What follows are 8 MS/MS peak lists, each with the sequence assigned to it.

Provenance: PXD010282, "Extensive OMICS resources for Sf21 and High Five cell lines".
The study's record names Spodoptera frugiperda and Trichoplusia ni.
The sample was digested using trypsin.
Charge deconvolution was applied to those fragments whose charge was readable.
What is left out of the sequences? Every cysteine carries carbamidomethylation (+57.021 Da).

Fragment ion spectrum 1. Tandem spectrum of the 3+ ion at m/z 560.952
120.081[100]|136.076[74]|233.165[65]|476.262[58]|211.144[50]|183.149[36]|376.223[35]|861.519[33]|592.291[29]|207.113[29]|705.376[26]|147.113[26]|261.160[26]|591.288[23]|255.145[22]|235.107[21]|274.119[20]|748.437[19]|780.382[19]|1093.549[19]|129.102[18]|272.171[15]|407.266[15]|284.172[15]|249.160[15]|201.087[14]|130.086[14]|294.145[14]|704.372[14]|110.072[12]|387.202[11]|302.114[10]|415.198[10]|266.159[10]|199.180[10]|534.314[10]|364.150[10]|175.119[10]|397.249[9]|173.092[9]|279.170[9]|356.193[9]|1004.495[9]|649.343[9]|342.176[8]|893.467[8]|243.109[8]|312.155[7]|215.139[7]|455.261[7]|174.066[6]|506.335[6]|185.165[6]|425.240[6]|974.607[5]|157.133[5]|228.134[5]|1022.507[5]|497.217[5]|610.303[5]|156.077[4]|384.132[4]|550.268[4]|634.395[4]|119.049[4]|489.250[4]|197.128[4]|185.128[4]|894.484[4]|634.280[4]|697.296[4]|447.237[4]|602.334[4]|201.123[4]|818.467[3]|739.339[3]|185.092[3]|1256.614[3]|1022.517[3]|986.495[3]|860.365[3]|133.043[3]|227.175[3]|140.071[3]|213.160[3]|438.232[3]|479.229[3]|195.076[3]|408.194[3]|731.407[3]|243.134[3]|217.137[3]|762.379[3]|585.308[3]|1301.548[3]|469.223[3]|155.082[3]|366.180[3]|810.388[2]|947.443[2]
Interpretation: (-17.03)-QTVLYAELMDHIHK
ID confidence: almost certain, 99%
Calculated mass: 1679.8341 Da
Share of listed intensity explained: 28%
Measured neutral mass: 1679.834 Da
Fragment assignments:
- 147.113: y1 +K
- 284.172: y2 +H
- 534.314: y4 +HI
- 649.343: y5 +D
- 780.382: y6 +M
- 893.467: y7 +L
- 447.237: y7^2
- 1022.507: y8 +E
- 1093.549: y9 +A
- 1256.614: y10 +Y
- 312.155: b3 +(-17.03)-QTV
- 425.240: b4 +L
- 129.102: y1-18
- 130.086: y1-17
- 266.159: y2-18
- 762.379: y6-18
- 438.232: y7-18^2
- 1004.495: y8-18
- 195.076: b2-18
- 294.145: b3-18
- 185.092: a2
- 364.150: internal YAE
- 366.180: internal DHI
- 376.223: internal VLY
- 384.132: internal MDH
- 497.217: internal LMDH
- 110.072: immonium H
- 136.076: immonium Y

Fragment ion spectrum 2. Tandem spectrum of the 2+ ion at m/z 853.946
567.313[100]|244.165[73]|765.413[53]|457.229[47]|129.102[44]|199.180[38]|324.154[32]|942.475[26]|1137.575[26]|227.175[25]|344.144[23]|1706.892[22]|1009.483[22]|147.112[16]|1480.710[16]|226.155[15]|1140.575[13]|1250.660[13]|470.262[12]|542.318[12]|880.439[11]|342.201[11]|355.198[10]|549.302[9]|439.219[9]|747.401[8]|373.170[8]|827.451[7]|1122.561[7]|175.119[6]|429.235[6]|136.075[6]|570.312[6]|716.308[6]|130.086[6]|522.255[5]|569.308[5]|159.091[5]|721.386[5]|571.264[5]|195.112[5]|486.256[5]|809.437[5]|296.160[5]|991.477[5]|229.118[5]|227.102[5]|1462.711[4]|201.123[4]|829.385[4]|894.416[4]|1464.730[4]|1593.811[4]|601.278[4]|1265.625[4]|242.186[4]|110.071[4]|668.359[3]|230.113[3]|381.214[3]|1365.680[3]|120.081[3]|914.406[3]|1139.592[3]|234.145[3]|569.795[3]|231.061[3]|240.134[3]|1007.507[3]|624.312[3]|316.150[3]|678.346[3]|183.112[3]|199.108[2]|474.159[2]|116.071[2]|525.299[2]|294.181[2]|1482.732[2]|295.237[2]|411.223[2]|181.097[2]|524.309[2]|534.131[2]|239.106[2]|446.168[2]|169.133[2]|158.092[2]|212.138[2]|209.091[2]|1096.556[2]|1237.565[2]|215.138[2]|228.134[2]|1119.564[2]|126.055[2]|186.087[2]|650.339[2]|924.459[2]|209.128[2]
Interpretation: LLDDIKEDPTPPEPK
ID confidence: almost certain, 99%
Calculated mass: 1705.8774 Da
Share of listed intensity explained: 83%
Measured neutral mass: 1705.877 Da
Fragment assignments:
- 147.112: y1 +K
- 244.165: y2 +P
- 470.262: y4 +PE
- 567.313: y5 +P
- 668.359: y6 +T
- 765.413: y7 +P
- 880.439: y8 +D
- 1009.483: y9 +E
- 1137.575: y10 +K
- 1250.660: y11 +I
- 1365.680: y12 +D
- 1480.710: y13 +D
- 1593.811: y14 +L
- 227.175: b2 +LL
- 342.201: b3 +D
- 457.229: b4 +D
- 570.312: b5 +I
- 827.451: b7 +KE
- 942.475: b8 +D
- 1140.575: b10 +PT
- 129.102: y1-18
- 130.086: y1-17
- 226.155: y2-18
- 355.198: y3-18
- 549.302: y5-18
- 747.401: y7-18
- 991.477: y9-18
- 1119.564: y10-18
- 1462.711: y13-18
- 439.219: b4-18
- 809.437: b7-18
- 924.459: b8-18
- 1122.561: b10-18
- 199.180: a2
- 429.235: a4
- 542.318: a5
- 181.097: internal PT-18
- 195.112: internal PP
- 199.108: internal PT
- 201.123: internal LD-28
- 209.091: internal PE-18
- 227.102: internal PE
- 229.118: internal LD
- 231.061: internal DD
- 242.186: internal IK
- 296.160: internal PTP
- 324.154: internal PPE
- 344.144: internal LDD
- 373.170: internal KED
- 486.256: internal DIKE
- 522.255: internal PTPPE

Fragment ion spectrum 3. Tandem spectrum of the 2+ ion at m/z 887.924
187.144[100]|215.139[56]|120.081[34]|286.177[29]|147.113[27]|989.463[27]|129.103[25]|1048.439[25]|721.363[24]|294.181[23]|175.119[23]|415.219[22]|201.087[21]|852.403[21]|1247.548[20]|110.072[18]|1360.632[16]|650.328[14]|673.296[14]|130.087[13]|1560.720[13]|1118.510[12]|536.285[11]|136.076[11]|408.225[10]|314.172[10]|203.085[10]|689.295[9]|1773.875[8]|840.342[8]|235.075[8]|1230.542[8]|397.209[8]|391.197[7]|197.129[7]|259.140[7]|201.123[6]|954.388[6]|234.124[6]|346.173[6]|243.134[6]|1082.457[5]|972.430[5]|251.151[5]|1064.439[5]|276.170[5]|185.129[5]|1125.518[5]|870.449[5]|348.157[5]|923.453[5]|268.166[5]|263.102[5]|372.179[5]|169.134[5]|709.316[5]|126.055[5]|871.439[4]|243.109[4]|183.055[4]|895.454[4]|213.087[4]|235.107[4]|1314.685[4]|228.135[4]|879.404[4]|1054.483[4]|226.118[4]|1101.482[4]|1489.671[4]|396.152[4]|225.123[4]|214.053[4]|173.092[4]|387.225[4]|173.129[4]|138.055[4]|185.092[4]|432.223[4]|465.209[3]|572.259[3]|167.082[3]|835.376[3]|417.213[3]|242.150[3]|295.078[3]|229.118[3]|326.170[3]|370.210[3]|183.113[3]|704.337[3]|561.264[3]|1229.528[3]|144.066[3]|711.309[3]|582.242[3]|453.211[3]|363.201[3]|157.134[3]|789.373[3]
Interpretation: TIAEIEEHMANGANFK
ID confidence: almost certain, 99%
Calculated mass: 1773.8356 Da
Share of listed intensity explained: 70%
Measured neutral mass: 1773.833 Da
Fragment assignments:
- 147.113: y1 +K
- 294.181: y2 +F
- 408.225: y3 +N
- 536.285: y5 +GA
- 650.328: y6 +N
- 721.363: y7 +A
- 852.403: y8 +M
- 989.463: y9 +H
- 1118.510: y10 +E
- 1247.548: y11 +E
- 1360.632: y12 +I
- 1489.671: y13 +E
- 1560.720: y14 +A
- 215.139: b2 +TI
- 286.177: b3 +A
- 415.219: b4 +E
- 923.453: b8
- 1054.483: b9 +M
- 1125.518: b10 +A
- 129.103: y1-18
- 130.087: y1-17
- 276.170: y2-18
- 391.197: y3-17
- 704.337: y7-17
- 835.376: y8-17
- 972.430: y9-17
- 1101.482: y10-17
- 1229.528: y11-18
- 197.129: b2-18
- 268.166: b3-18
- 397.209: b4-18
- 187.144: a2
- 387.225: a4
- 895.454: a8
- 879.404: p-17^2
- 157.134: internal IA-28
- 173.092: internal AE-28
- 185.129: internal IA
- 201.087: internal AE
- 203.085: internal MA
- 225.123: internal EI-18
- 243.109: internal ANG
- 243.134: internal EI
- 314.172: internal IAE
- 372.179: internal EIE
- 396.152: internal EEH
- 110.072: immonium H
- 120.081: immonium F

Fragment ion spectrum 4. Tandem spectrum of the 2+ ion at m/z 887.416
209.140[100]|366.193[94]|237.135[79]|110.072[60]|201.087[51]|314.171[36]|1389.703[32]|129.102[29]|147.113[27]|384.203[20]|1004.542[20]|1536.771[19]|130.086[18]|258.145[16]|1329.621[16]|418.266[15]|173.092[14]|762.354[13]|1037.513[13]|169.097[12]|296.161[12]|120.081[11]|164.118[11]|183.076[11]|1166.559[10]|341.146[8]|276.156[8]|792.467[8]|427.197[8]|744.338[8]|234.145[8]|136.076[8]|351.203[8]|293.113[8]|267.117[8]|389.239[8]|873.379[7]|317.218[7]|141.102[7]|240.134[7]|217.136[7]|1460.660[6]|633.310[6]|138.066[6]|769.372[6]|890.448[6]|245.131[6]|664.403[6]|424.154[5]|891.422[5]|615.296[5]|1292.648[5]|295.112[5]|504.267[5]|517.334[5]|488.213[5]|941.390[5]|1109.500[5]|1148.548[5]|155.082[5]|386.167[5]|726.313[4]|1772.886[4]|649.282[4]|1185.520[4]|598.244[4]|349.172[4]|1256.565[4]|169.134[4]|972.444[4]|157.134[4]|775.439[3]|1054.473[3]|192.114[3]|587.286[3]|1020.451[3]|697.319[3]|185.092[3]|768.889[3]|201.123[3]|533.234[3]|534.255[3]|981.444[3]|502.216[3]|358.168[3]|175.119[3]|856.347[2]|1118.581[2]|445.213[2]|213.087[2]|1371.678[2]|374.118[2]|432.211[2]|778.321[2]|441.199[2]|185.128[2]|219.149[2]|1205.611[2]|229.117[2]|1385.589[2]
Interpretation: EALMYEFKEEDIEK
ID confidence: almost certain, 99%
Calculated mass: 1772.8179 Da
Share of listed intensity explained: 34%
Measured neutral mass: 1772.817 Da
Fragment assignments:
- 147.113: y1 +K
- 276.156: y2 +E
- 389.239: y3 +I
- 504.267: y4 +D
- 633.310: y5 +E
- 762.354: y6 +E
- 890.448: y7 +K
- 1037.513: y8 +F
- 1166.559: y9 +E
- 1329.621: y10 +Y
- 1460.660: y11 +M
- 201.087: b2 +EA
- 314.171: b3 +L
- 445.213: b4 +M
- 1385.589: b11
- 129.102: y1-18
- 130.086: y1-17
- 258.145: y2-18
- 615.296: y5-18
- 744.338: y6-18
- 1148.548: y9-18
- 183.076: b2-18
- 296.161: b3-18
- 427.197: b4-18
- 173.092: a2
- 374.118: internal EED
- 424.154: internal MYE
- 502.216: internal KEED
- 534.255: internal EFKE
- 120.081: immonium F
- 136.076: immonium Y

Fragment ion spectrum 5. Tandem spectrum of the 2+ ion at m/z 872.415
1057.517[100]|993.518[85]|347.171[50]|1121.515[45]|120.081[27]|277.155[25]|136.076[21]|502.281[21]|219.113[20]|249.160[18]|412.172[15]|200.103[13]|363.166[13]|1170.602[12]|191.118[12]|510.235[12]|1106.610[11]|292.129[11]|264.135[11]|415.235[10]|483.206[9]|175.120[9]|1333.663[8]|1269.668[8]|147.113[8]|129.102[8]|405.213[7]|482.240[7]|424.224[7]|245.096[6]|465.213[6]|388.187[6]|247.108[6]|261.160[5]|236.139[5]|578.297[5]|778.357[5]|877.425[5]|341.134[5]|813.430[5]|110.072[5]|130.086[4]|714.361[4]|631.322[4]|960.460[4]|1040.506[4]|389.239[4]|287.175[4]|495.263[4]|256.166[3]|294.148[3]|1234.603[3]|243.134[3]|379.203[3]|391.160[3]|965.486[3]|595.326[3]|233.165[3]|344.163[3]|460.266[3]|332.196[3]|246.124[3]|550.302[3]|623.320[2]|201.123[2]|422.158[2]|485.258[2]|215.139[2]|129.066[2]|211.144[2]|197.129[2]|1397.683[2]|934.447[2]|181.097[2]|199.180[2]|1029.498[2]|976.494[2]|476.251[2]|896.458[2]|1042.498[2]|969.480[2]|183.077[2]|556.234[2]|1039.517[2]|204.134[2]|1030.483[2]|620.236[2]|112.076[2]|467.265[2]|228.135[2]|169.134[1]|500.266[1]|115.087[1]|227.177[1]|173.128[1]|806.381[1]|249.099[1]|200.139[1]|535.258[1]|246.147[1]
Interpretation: FAQYLPM(+15.99)VM(+15.99)EPVMR
ID confidence: almost certain, 99%
Calculated mass: 1742.8194 Da
Share of listed intensity explained: 51%
Measured neutral mass: 1742.815 Da
Fragment assignments:
- 175.120: y1 +R
- 502.281: y4 +PVM
- 631.322: y5 +E
- 778.357: y6 +M(+15.99)
- 877.425: y7 +V
- 1121.515: y9 +PM(+15.99)
- 1234.603: y10 +L
- 219.113: b2 +FA
- 347.171: b3 +Q
- 510.235: b4 +Y
- 623.320: b5 +L
- 485.258: y4-17
- 714.361: y6-64
- 813.430: y7-64
- 960.460: y8-64
- 1057.517: y9-64
- 1170.602: y10-64
- 1333.663: y11-64
- 191.118: a2
- 482.240: a4
- 595.326: a5
- 344.163: internal PM(+15.99)V
- 363.166: internal AQY
- 405.213: internal QYL
- 476.251: internal AQYL
- 120.081: immonium F
- 136.076: immonium Y

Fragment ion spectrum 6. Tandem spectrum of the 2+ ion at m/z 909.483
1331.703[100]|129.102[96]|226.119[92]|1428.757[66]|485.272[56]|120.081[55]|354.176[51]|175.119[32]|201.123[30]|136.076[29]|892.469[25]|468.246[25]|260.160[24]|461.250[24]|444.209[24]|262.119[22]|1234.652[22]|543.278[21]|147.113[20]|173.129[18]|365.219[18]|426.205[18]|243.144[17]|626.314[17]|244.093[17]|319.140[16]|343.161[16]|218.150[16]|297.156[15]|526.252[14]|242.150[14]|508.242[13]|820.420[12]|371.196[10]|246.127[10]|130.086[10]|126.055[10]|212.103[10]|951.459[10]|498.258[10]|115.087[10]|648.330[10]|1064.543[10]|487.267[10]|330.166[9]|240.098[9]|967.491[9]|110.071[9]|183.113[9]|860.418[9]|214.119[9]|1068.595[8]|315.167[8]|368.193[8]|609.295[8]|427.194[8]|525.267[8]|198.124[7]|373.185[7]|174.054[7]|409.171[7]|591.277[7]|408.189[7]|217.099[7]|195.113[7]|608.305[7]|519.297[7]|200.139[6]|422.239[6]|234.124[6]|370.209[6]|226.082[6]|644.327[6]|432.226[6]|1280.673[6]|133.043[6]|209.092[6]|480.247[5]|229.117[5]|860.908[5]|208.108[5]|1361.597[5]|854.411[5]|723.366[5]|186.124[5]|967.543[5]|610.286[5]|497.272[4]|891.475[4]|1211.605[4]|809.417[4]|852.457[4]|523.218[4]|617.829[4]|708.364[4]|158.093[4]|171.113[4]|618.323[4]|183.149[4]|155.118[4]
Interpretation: FNKPPPNITAEMLFAK
ID confidence: almost certain, 99%
Calculated mass: 1816.9546 Da
Share of listed intensity explained: 36%
Measured neutral mass: 1816.951 Da
Fragment assignments:
- 147.113: y1 +K
- 218.150: y2 +A
- 365.219: y3 +F
- 809.417: y7
- 1234.652: y11
- 617.829: y11^2
- 1331.703: y12 +P
- 1428.757: y13 +P
- 262.119: b2 +FN
- 487.267: b4 +KP
- 129.102: y1-18
- 130.086: y1-17
- 200.139: y2-18
- 201.123: y2-17
- 373.185: b3-17
- 891.475: b8-17
- 234.124: a2
- 422.239: internal PPNI
- 497.272: internal PNITA
- 519.297: internal PPPNI
- 626.314: internal PNITAE
- 120.081: immonium F

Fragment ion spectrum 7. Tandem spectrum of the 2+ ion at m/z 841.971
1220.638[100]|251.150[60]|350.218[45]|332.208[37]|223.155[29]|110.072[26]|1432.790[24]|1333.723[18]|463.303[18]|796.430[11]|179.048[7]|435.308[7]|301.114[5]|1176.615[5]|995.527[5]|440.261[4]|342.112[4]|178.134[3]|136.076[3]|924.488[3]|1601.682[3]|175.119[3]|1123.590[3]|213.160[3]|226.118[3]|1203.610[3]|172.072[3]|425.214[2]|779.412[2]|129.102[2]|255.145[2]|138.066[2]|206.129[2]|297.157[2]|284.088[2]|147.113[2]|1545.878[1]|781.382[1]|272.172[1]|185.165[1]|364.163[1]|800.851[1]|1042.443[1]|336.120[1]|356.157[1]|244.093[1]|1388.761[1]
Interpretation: HLVIPQAQPGTTPAPR
ID confidence: almost certain, 99%
Calculated mass: 1681.9264 Da
Share of listed intensity explained: 89%
Measured neutral mass: 1681.927 Da
Fragment assignments:
- 175.119: y1 +R
- 272.172: y2 +P
- 440.261: y4 +PA
- 796.430: y8
- 924.488: y9 +Q
- 995.527: y10 +A
- 1123.590: y11 +Q
- 1220.638: y12 +P
- 1333.723: y13 +I
- 1432.790: y14 +V
- 1545.878: y15 +L
- 251.150: b2 +HL
- 350.218: b3 +V
- 463.303: b4 +I
- 255.145: y2-17
- 779.412: y8-17
- 1203.610: y12-17
- 332.208: b3-18
- 223.155: a2
- 435.308: a4
- 185.165: internal LV-28
- 213.160: internal LV
- 226.118: internal PQ
- 297.157: internal PQA
- 425.214: internal PQAQ
- 110.072: immonium H

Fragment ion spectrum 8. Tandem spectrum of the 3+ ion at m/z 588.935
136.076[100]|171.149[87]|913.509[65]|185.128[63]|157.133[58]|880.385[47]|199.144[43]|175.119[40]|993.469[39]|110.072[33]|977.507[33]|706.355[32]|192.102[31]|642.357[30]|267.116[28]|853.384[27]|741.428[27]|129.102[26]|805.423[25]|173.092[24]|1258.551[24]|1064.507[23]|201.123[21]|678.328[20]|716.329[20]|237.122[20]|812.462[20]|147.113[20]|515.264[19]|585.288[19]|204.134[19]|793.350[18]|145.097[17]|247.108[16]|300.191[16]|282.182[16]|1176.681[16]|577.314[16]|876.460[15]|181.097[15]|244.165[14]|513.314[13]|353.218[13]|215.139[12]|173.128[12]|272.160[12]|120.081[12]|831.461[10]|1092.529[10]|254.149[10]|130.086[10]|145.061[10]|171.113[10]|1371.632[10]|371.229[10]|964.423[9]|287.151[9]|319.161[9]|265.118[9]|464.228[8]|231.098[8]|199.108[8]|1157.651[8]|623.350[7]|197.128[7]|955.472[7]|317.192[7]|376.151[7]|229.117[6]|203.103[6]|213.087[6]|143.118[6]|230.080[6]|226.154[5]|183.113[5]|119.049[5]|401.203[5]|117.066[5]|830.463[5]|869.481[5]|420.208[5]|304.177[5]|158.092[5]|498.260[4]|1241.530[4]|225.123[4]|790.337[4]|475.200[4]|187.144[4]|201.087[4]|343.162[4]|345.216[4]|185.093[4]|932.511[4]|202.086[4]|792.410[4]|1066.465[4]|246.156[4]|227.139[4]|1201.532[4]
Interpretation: YTELGGYQHMSWHR
ID confidence: almost certain, 99%
Calculated mass: 1763.7838 Da
Share of listed intensity explained: 22%
Measured neutral mass: 1763.783 Da
Fragment assignments:
- 175.119: y1 +R
- 498.260: y3 +WH
- 585.288: y4 +S
- 716.329: y5 +M
- 853.384: y6 +H
- 1201.532: y9 +GYQ
- 1258.551: y10 +G
- 1371.632: y11 +L
- 265.118: b2 +YT
- 158.092: y1-17
- 964.423: y7-17
- 1241.530: y10-17
- 247.108: b2-18
- 376.151: b3-18
- 237.122: a2
- 401.203: internal TELG
- 110.072: immonium H
- 136.076: immonium Y